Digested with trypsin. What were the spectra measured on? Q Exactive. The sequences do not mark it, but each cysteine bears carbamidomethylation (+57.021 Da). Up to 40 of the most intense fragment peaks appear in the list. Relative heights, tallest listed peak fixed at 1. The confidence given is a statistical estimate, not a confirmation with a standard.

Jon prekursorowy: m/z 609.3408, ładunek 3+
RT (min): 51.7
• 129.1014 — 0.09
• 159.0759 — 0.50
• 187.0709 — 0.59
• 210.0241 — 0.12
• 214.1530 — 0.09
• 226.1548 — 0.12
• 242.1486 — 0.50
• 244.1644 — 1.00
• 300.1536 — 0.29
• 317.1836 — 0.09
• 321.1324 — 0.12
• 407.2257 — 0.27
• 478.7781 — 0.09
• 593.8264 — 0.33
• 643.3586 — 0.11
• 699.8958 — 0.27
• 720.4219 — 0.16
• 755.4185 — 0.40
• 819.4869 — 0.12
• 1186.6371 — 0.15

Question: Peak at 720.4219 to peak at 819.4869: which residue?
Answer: For a gap of 99.0650, the match is valine (V), with residue mass 99.0684.

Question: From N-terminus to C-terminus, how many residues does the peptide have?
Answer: Its length is 16 residues.

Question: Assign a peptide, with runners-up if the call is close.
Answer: DALQLVTEHVTVLYPK
How sure: 99%

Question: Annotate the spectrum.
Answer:
244.1644 → y2 +PK
407.2257 → y3 +Y
720.4219 → y6 +TVL
819.4869 → y7 +V
478.7781 → y8^2 +H
1186.6371 → y10 +TE
593.8264 → y10^2
643.3586 → y11^2 +V
699.8958 → y12^2 +L
187.0709 → b2 +DA
300.1536 → b3 +L
129.1014 → y1-H2O
226.1548 → y2-H2O
755.4185 → y13-NH3^2
159.0759 → a2
214.1530 → int(LQ-CO)
242.1486 → int(LQ)

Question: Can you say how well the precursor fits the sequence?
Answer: Taking 609.3401 as the calculated m/z, the error equals +1.1 ppm.

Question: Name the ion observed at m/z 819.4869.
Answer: The ion at m/z 819.4869 is y7, corresponding to the last 7 residues (VTVLYPK), charge 1+.

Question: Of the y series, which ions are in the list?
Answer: y2, y3, y6, y7, y8, y10, y11 and y12.

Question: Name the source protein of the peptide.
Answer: DNA polymerase I (polA, A0A9R0P256), residues 157 to 172.